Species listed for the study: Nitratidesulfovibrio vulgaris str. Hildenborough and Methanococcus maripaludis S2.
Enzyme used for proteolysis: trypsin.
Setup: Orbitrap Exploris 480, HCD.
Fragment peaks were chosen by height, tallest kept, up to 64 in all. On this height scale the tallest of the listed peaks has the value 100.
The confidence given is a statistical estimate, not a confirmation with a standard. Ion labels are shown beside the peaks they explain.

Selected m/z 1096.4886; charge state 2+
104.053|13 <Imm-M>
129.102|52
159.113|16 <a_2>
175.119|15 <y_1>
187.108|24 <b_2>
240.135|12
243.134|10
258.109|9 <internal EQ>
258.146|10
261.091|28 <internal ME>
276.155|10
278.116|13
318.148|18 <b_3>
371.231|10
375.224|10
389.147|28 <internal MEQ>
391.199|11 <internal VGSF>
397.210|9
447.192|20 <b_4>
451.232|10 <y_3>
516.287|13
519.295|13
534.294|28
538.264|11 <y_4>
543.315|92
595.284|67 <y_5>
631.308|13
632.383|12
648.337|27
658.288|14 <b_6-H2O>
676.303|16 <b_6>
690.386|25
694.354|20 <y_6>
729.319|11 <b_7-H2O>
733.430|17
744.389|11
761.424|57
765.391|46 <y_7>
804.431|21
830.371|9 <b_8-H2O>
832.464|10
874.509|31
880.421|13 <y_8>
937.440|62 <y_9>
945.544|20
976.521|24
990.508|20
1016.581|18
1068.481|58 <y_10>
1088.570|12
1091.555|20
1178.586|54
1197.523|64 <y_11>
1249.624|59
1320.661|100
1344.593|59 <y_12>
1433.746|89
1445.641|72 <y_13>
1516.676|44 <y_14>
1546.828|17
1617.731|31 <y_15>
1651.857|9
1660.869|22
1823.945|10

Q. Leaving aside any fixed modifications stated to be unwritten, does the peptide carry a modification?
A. No reportable modification.

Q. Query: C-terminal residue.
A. Arginine [R].

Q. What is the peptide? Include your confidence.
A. SVMEQTATFEMGDAVGSFER
Match confidence: 99%